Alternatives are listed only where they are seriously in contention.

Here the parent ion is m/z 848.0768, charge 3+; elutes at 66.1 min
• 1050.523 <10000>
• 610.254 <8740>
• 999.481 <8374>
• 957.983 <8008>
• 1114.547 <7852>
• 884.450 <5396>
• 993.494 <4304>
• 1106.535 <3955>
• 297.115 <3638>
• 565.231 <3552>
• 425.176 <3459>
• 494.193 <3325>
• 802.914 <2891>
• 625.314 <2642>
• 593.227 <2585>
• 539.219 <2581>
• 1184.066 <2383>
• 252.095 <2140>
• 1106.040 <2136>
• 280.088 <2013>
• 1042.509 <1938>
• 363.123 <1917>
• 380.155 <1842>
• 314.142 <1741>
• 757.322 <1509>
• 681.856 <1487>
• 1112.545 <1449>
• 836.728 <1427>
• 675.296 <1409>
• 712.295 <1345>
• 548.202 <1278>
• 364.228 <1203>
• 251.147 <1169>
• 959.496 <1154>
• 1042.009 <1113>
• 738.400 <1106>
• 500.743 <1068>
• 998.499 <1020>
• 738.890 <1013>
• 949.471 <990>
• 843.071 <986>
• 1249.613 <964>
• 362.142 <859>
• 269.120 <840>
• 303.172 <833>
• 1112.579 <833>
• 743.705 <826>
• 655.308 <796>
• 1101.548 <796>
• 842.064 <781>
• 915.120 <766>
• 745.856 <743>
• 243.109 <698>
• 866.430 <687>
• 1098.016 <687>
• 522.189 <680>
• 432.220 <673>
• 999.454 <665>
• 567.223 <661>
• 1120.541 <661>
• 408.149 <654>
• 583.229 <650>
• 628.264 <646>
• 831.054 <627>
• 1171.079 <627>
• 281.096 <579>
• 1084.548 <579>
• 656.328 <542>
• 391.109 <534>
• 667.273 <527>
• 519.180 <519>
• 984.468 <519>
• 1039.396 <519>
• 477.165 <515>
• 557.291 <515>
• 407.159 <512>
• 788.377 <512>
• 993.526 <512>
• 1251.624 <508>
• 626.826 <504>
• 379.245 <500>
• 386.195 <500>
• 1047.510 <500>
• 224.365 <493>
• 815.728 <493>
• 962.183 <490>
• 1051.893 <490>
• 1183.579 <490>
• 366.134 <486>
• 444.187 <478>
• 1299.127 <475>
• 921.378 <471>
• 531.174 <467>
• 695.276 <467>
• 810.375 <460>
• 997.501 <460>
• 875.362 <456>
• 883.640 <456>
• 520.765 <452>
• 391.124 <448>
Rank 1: [Carbamidomethyl]-EQQNAFYEILHLPNLNEEQR 40% or E[Carbamidomethyl]QQNAFYEILHLPNLNEEQR 20%
Observed mass: 2541.209 Da
Fragment assignments, taking the likeliest candidate:
int QN 243.109
int LH 251.147
b2-H2O 297.115
y2 303.172
int QNA 314.142
b3-H2O 425.176
y3 432.220
b4-H2O 539.219
b5-H2O 610.254
y10^2+ 625.314
b5 628.264
y5 675.296
y11^2+ 681.856
y12^2+ 738.400
b6-H2O 757.322
y6 788.377
y13^2+ 802.914
precursor-H2O^3+ 842.064
y14^2+ 884.450
b7-NH3 921.378
y15-NH3^2+ 949.471
y15^2+ 957.983
y16^2+ 993.494
y8 999.481
y17-NH3^2+ 1042.009
y17-NH3^2+ M+1 1042.509
b17-NH3^2+ 1047.510
y17^2+ 1050.523
y18-NH3^2+ 1106.040
y18-NH3^2+ M+1 1106.535
y9 1112.579
y18^2+ 1114.547
b18^2+ 1120.541
y10 1249.613

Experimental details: The sample was obtained from Homo sapiens. Recorded for this sample: strain: FreeStyle 293-F; material: cells; treatment: GIP (1-42); dose: 1 µM; time: 10 min. Digestion was done with trypsin.